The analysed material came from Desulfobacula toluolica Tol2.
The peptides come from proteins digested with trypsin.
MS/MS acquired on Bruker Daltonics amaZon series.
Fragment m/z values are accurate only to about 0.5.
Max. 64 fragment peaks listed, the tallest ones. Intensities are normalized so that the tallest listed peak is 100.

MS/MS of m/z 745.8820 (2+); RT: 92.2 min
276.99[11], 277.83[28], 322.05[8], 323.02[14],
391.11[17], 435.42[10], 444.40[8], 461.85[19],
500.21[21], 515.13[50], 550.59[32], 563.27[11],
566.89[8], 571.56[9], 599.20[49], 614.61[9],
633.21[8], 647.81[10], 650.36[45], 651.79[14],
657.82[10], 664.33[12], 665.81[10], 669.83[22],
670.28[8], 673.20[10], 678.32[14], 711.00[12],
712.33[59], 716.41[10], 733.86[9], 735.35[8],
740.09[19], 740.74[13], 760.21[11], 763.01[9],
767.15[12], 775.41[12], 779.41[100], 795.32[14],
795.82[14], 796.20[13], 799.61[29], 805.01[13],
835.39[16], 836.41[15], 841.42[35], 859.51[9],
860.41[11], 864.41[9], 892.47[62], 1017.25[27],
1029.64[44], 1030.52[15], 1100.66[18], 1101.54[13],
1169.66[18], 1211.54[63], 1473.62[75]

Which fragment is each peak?
y(2) 322.05
b(3) 391.11
y(3) 435.42
b(4)-H2O 444.40
y(9)++ 515.13
y(10)++ 550.59
y(5) 563.27
b(5) 599.20
y(6) 650.36
y(12)++ 664.33
b(6) 712.33
y(7) 779.41
b(7) 841.42
y(8) 892.47
y(9) 1029.64
y(9) isotope 1030.52
y(10) 1100.66
y(10) isotope 1101.54
b(11) 1169.66

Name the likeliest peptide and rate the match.
YNIAHIESGAIFR [0.99]

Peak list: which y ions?
y2, y3, y5, y6, y7, y8, y9, y10 and y12.